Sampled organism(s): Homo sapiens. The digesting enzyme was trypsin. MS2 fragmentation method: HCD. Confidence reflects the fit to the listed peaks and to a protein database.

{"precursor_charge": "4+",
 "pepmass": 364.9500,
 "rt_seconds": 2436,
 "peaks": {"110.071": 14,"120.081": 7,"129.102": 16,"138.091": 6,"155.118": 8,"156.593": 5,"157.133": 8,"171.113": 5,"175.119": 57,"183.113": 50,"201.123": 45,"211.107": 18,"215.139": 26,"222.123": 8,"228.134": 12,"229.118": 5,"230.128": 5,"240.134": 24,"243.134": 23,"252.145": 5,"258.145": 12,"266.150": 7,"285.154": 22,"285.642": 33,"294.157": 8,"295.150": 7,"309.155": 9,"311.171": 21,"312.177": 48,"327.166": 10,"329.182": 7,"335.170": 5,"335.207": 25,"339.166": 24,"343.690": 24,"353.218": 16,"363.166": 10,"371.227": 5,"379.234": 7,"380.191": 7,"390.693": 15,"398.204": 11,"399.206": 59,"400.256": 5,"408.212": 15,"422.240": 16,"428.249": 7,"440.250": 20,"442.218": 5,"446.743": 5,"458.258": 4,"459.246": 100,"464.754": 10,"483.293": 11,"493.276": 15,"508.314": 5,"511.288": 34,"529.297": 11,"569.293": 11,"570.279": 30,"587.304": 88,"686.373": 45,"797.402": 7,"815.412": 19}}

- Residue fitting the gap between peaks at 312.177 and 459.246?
  Taking the difference yields 147.069, in agreement with phenylalanine (F), residue mass 147.068.

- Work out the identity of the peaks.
    175.119 y_1
  312.177 y_2
  156.593 y_2^2+
  459.246 y_3
  230.128 y_3^2+
  587.304 y_4
  294.157 y_4^2+
  686.373 y_5
  343.690 y_5^2+
  815.412 y_6
  408.212 y_6^2+
  464.754 y_7^2+
  258.145 b_2
  371.227 b_3
  458.258 b_4
  529.297 b_5
  295.150 y_2-17
  442.218 y_3-17
  569.293 y_4-18
  570.279 y_4-17
  285.642 y_4-17^2+
  797.402 y_6-18
  399.206 y_6-18^2+
  240.134 b_2-18
  353.218 b_3-18
  440.250 b_4-18
  511.288 b_5-18
  183.113 int. LS-18
  201.123 int. LS
  211.107 int. EV-18
  215.139 int. LE-28
  228.134 int. VQ
  229.118 int. EV
  243.134 int. LE
  400.256 int. KLSA
  110.071 immonium H
  120.081 immonium F

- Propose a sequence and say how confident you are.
  1. EKLSALEVQFHR	strong, 90%

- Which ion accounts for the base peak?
  The peak at m/z 459.246 is assigned to y_3, which represents the last 3 residues (FHR), charge 1+.

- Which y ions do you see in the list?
  y1, y2, y3, y4, y5, y6 and y7.

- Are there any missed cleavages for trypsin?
  1 skipped, after K2.